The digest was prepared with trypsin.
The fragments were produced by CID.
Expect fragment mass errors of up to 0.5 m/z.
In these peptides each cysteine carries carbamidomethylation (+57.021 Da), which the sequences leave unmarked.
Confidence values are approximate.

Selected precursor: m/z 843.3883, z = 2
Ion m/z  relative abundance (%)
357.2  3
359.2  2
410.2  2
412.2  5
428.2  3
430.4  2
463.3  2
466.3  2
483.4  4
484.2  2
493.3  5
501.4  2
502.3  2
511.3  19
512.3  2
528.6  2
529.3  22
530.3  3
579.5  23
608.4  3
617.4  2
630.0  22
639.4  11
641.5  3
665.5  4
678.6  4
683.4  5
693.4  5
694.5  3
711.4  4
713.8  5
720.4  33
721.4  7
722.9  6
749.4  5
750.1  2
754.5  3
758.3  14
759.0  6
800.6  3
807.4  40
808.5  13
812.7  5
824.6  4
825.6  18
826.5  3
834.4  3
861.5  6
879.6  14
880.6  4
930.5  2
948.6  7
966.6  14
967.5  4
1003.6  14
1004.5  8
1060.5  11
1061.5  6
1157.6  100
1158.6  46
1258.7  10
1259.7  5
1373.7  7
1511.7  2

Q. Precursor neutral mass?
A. That works out to 1684.762 Da: (m/z − 1.00728) × 2.

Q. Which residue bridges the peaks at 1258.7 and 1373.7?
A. Between the peaks lies a gap of 115.0, matching aspartate (D), for which the residue mass is 115.0.

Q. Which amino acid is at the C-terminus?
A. Arginine (R)

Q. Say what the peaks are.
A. [(1157.6, "y11+"), (1158.6, "y11+ M+1"), (807.4, "y7+"), (720.4, "y6+"), (579.5, "y11++"), (630.0, "y12++"), (529.3, "b6+"), (511.3, "b6-H2O+"), (966.6, "b11+"), (758.3, "y15++"), (879.6, "b10+"), (1003.6, "y9+"), (808.5, "y7+ M+1"), (1060.5, "y10+"), (1258.7, "y12+"), (1004.5, "y9+ M+1"), (1373.7, "y13+"), (948.6, "b11-H2O+"), (721.4, "y6+ M+1"), (861.5, "b10-H2O+"), (1061.5, "y10+ M+1"), (722.9, "y14++"), (1259.7, "y12+ M+1"), (683.4, "b8+"), (880.6, "b10+ M+1"), (665.5, "b8-H2O+"), (967.5, "b11+ M+1"), (608.4, "b7-H2O+"), (530.3, "b6+ M+1"), (428.2, "b5+"), (834.4, "parent-H2O++"), (502.3, "y9++"), (463.3, "y4+"), (501.4, "a6+"), (1511.7, "b16+"), (410.2, "b5-H2O+")]

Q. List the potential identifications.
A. AVAADTPGPVSPCGACR
Confidence in the match: almost certain, 99%

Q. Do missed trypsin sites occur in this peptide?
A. Count: 0.

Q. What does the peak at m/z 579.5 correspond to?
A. The ion at m/z 579.5 is y11++, corresponding to the last 11 residues (PGPVSPCGACR), charge 2+.